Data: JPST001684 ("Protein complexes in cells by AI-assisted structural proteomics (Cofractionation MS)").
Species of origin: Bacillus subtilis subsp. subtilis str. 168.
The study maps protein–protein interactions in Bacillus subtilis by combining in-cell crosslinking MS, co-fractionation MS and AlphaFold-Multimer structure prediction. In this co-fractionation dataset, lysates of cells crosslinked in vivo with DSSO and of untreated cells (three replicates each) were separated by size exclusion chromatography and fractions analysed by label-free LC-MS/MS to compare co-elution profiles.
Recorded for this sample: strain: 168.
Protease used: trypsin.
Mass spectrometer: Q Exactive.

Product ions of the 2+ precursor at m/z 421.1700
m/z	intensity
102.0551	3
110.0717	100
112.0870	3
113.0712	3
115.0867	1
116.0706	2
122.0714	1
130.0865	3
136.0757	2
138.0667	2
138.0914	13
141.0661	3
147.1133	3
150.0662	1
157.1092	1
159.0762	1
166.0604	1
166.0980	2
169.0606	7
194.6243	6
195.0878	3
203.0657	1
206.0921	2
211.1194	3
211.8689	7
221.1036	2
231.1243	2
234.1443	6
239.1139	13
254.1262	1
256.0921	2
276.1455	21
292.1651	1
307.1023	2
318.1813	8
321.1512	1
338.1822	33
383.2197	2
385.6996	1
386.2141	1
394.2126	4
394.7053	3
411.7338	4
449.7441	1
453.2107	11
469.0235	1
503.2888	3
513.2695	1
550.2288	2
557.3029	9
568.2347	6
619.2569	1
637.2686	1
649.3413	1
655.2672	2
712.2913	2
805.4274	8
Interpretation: EGSDDYR
Match confidence: near certain
PTMs: none; Formula: C33H48N10O16; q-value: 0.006; Protein match: Aspartyl/glutamyl-tRNA(Asn/Gln) amidotransferase subunit B (gatB, O30509); Neutral mass: 840.325 Da
Annotation:
y_2: 338.1822
y_3: 453.2107
b_2-H2O: 169.0606
y_4: 568.2347
a_1: 102.0551
imm R-NH3: 112.0870
y_5: 655.2672
imm Y: 136.0757
y_4-H2O: 550.2288
b_3-H2O: 256.0921
y_6: 712.2913
a_2: 159.0762
y_1-H2O: 157.1092
y_2-NH3: 321.1512